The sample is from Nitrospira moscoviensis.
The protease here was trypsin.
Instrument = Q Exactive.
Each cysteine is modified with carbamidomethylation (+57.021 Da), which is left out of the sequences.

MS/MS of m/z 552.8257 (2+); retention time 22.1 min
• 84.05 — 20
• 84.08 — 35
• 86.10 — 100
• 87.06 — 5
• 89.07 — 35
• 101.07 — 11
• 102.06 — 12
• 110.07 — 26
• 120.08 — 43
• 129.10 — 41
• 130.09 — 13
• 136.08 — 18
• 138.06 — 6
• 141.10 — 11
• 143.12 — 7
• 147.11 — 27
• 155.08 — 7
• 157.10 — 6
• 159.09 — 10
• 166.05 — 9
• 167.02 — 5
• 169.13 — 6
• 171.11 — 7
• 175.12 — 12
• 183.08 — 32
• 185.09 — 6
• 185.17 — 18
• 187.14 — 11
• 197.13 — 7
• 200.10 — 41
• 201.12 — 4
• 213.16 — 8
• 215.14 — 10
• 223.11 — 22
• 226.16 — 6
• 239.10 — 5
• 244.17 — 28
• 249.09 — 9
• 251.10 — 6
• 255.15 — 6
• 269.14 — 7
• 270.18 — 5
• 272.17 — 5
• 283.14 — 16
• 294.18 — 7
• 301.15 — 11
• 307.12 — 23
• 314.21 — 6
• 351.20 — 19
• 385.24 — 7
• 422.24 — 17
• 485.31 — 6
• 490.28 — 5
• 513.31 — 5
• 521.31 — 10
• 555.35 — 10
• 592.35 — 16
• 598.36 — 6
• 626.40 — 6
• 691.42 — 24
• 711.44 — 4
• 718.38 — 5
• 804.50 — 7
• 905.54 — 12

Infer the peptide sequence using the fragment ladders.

For the precursor at m/z 552.8257 in charge state 2+, the neutral mass is 1103.637 Da.

In the y series, reading runs from the C-terminus and begins at water plus a proton (19.018):
y1 147.11: +128.09 = K
y2 294.18: +147.07 = F
y3 351.20: +57.02 = G
y4 422.24: +71.04 = A
y5 521.31: +99.07 = V
y6 592.35: +71.04 = A
y7 691.42: +99.07 = V
y8 804.50: +113.08 = L/I
y9 905.54: +101.04 = T
From the final y ion to the full peptide (MH+): 199.10 = possibly A + Q (order not shown)

For the b series, read from the N-terminus and start from a proton (1.007):
b2 200.10: +199.09 = possibly A + Q (order not shown)
b3 301.15: +101.05 = T

The steps fix <199.09>TLVAVAGFK, where a mass stands for residues that they leave open. Mass does not tell L from I, so L stands for either.

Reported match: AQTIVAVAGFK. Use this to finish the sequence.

199.09: AQ, 199.096 by calculation
Whole peptide: calculated 1103.634 Da, measured 1103.637.

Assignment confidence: confident
Interpreted peaks: {"Imm-L/I": 86.10, "Imm-F": 120.08, "b2+": 200.10, "y1-H2O+": 129.10, "Imm-K-NH3": 84.08, "b2-NH3+": 183.08, "y1+": 147.11, "y7+": 691.42, "Imm-Q-NH3": 84.05, "y3+": 351.20, "IV-CO internal": 185.17, "y4+": 422.24, "y6+": 592.35, "b3-H2O+": 283.14, "y1-NH3+": 130.09, "y9+": 905.54, "TI-CO internal": 187.14, "Imm-Q": 101.07, "b3+": 301.15, "y5+": 521.31, "TI internal": 215.14, "IV internal": 213.16, "y2+": 294.18, "VA-CO internal": 143.12, "VA internal": 171.11, "TI-H2O internal": 197.13, "y8+": 804.50, "TIV internal": 314.21, "VAV internal": 270.18}